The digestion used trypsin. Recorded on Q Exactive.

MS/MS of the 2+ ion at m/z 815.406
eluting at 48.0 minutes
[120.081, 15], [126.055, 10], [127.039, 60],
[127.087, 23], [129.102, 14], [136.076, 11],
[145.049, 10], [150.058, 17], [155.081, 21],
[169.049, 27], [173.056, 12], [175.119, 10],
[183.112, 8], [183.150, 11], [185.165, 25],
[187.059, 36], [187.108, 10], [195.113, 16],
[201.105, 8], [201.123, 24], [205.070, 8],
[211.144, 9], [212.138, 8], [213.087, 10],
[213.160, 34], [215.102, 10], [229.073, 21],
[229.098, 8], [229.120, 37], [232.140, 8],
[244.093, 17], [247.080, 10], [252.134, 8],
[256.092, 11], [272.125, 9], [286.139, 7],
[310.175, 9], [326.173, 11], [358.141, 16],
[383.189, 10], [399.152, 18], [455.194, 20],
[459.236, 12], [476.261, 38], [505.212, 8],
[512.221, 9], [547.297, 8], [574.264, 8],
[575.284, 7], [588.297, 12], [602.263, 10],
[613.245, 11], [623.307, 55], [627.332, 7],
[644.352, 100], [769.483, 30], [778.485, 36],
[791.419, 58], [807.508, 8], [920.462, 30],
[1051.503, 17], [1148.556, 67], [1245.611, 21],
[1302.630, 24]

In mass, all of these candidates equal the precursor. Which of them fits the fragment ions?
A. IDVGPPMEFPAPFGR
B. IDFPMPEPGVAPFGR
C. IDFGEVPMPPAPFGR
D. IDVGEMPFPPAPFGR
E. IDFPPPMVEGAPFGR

A, that is, IDVGPPMEFPAPFGR.

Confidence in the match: secure, 99%
Fragment ions: 644.35 (y6) | 1148.56 (y10) | 791.42 (y7) | 623.31 (y11²⁺) | 476.26 (y4) | 229.12 (b2) | 920.46 (y8) | 201.12 (a2) | 1302.63 (y12) | 127.09 (int(GP-CO)) | 1245.61 (y11) | 155.08 (int(GP)) | 455.19 (int(PPME)) | 1051.50 (y9) | 195.11 (int(PP)) | 358.14 (int(PME)) | 120.08 (imm. F) | 459.24 (y4-NH3) | 175.12 (y1) | 602.26 (int(PPMEF)) | 187.11 (int(DV-CO)) | 215.10 (int(DV)) | 272.13 (int(DVG)) | 310.18 (b3-H2O) | 252.13 (int(GPP)) | 201.11 (int(PM-CO)) | 547.30 (y5) | 229.10 (int(PM)) | 232.14 (y2) | 505.21 (int(PMEF))